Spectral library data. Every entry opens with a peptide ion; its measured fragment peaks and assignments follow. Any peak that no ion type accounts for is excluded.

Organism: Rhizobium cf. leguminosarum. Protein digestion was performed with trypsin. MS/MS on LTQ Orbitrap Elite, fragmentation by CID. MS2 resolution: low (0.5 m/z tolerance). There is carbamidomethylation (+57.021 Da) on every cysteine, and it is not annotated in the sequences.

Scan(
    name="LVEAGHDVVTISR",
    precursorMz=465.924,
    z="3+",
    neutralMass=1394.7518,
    mass=np.array([592.27, 583.20, 212.97, 184.99, 476.18, 527.69, 411.09, 641.78, 821.29, 575.28, 492.26, 375.10, 511.31, 477.16]),
    relInt=np.array([1.00, 0.19, 0.15, 0.13, 0.12, 0.08, 0.05, 0.04, 0.04, 0.04, 0.03, 0.03, 0.02, 0.02]),
    ann=["y11++", "y11-H2O++", "b2+", "a2+", "y4+", "y10++", "b8++", "y12++", "b8+", "y5+", "y9++", "y3+", "b10++", "y4+ iso1"]
)
Match confidence: 99%

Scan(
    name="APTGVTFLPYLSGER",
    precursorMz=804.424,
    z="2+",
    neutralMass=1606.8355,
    mass=np.array([821.29, 1182.54, 934.39, 1183.53, 787.35, 1081.47, 822.30, 769.26, 935.38, 1082.46, 674.21, 795.35, 426.08, 398.04, 759.41, 768.70, 788.34, 656.20, 448.02, 527.16, 1338.65, 327.03, 770.28, 509.17, 1440.64, 1439.73, 1339.65, 561.17, 408.16, 724.18, 1160.62, 1281.56, 528.05]),
    relInt=np.array([1.00, 0.69, 0.43, 0.39, 0.36, 0.36, 0.35, 0.26, 0.17, 0.15, 0.14, 0.13, 0.11, 0.10, 0.10, 0.09, 0.08, 0.08, 0.07, 0.06, 0.06, 0.06, 0.06, 0.05, 0.05, 0.05, 0.04, 0.04, 0.04, 0.03, 0.03, 0.03, 0.03]),
    ann=["y7+", "y10+", "y8+", "y10+ iso1", "b8+", "y9+", "y7+ iso1", "b8-H2O+", "y8+ iso1", "y9+ iso1", "b7+", "prec-H2O++", "b5+", "a5+", "a8+", "y14++", "b8+ iso1", "b7-H2O+", "y4+", "b6+", "y12+", "b4+", "b8-H2O+ iso1", "b6-H2O+", "y13+ iso1", "y13+", "y12+ iso1", "y5+", "b5-H2O+", "y6+", "b11+", "y11+", "b6+ iso1"]
)
Match confidence: 99%

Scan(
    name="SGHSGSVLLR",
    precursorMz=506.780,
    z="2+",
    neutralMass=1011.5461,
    mass=np.array([497.60, 434.60, 731.35, 644.28, 426.02, 732.29, 281.87, 368.94, 263.93, 714.25, 645.30, 587.34, 838.42, 401.10, 725.22, 174.84, 288.01, 594.15, 500.23, 713.28, 407.95, 839.30, 370.08]),
    relInt=np.array([1.00, 0.91, 0.50, 0.26, 0.23, 0.18, 0.14, 0.12, 0.10, 0.09, 0.08, 0.08, 0.07, 0.06, 0.04, 0.04, 0.03, 0.03, 0.03, 0.02, 0.02, 0.02, 0.02]),
    ann=["prec-H2O++", "y8++", "y7+", "y6+", "b5+", "y7+ iso1", "b3+", "b4+", "b3-H2O+", "y7-NH3+", "y6+ iso1", "y5+", "b9+", "y3+", "b8+", "y1+", "y2+", "b7-H2O+", "y4+", "y7-H2O+", "b5-H2O+", "b9+ iso1", "b4+ iso1"]
)
Match confidence: 99%

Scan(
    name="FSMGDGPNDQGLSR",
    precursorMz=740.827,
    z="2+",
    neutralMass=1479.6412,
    mass=np.array([943.36, 623.68, 731.76, 1115.46, 944.36, 538.09, 560.18, 432.10, 886.30, 1116.40, 675.20, 1058.38, 614.62, 667.26, 887.29, 1059.38, 261.93, 558.19, 921.28, 520.09, 577.10, 561.21, 869.28, 595.18, 904.28, 539.02, 1201.38, 357.07, 348.04, 1306.48, 1219.38, 472.03, 922.20, 676.28]),
    relInt=np.array([1.00, 0.87, 0.49, 0.38, 0.38, 0.33, 0.32, 0.25, 0.25, 0.20, 0.17, 0.16, 0.14, 0.13, 0.13, 0.11, 0.11, 0.10, 0.09, 0.08, 0.07, 0.06, 0.06, 0.06, 0.06, 0.06, 0.06, 0.06, 0.05, 0.05, 0.05, 0.05, 0.05, 0.05]),
    ann=["y9+", "y12++", "prec-H2O++", "y11+", "y9+ iso1", "b5+", "y5+", "y4+", "y8+", "y11+ iso1", "y6+", "y10+", "y12-H2O++", "y13++", "y8+ iso1", "y10+ iso1", "y2+", "y11++", "b9+", "b5-H2O+", "b6-H2O+", "y5+ iso1", "y8-NH3+", "b6+", "b9-NH3+", "b5+ iso1", "b12-H2O+", "y3-H2O+", "b3-H2O+", "b13+", "b12+", "y9++", "b9+ iso1", "y6+ iso1"]
)
Match confidence: 99%

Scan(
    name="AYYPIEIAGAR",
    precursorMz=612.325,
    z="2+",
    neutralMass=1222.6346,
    mass=np.array([826.35, 495.10, 827.23, 495.51, 413.53, 397.98, 989.38, 234.86, 603.18, 206.85, 990.34, 398.99, 921.28, 850.36, 374.03, 729.36, 598.12, 712.22, 302.93, 737.26, 616.26, 978.35, 851.37, 922.24, 730.37]),
    relInt=np.array([1.00, 0.77, 0.38, 0.36, 0.30, 0.24, 0.16, 0.14, 0.13, 0.08, 0.07, 0.07, 0.06, 0.06, 0.05, 0.05, 0.05, 0.05, 0.05, 0.04, 0.03, 0.03, 0.02, 0.02, 0.02]),
    ann=["y8+", "b4+", "y8+ iso1", "y9++", "y8++", "b3+", "y9+", "b2+", "prec-H2O++", "a2+", "y9+ iso1", "b3+ iso1", "b8+", "b7+", "y4+", "y7+", "y6-H2O+", "y7-NH3+", "y3+", "b6+", "y6+", "b9+", "b7+ iso1", "b8+ iso1", "y7+ iso1"]
)
Match confidence: 99%